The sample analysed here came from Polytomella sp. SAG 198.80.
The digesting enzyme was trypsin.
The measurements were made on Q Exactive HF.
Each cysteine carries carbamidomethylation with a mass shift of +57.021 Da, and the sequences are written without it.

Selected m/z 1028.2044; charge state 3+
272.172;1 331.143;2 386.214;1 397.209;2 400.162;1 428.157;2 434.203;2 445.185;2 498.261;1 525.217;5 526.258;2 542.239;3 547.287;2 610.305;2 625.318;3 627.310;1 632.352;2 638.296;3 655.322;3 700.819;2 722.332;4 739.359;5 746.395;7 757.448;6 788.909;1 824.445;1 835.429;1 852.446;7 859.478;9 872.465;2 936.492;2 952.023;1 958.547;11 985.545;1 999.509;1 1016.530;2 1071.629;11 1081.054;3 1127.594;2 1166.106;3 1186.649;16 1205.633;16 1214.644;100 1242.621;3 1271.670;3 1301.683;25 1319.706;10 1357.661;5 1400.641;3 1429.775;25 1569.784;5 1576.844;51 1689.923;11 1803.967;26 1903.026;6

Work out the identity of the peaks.
y2 at 272.17; y3 at 386.21; y5 at 632.35; y6 at 746.40; y7 at 859.48; y8 at 958.55; y9 at 1071.63; y10 at 1186.65; y11 at 1301.68; y12 at 1429.78; y13 at 1576.84; y14 at 1689.92; y15 at 1803.97; y16 at 1903.03; y16^2 at 952.02; y18^2 at 1081.05; y20^2 at 1166.11; y21^2 at 1214.64; y23^2 at 1319.71; b3 at 331.14; b4 at 445.19; b5 at 542.24; b6 at 655.32; y21-H2O^2 at 1205.63; b4-NH3 at 428.16; b5-NH3 at 525.22; b6-NH3 at 638.30; internal-PGIE at 397.21; internal-PGIEEV at 625.32

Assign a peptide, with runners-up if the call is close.
LGCNPIPGIEEVNIFKDDIVINFVNPR
How sure: 99%

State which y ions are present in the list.
y2, y3, y5, y6, y7, y8, y9, y10, y11, y12, y13, y14, y15, y16, y18, y20, y21 and y23.

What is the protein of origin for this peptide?
Nascent polypeptide-associated complex subunit beta (PPAR00522_LOCUS12989, A0A6U0WIK2, Polytomella parva), residues 46 to 72.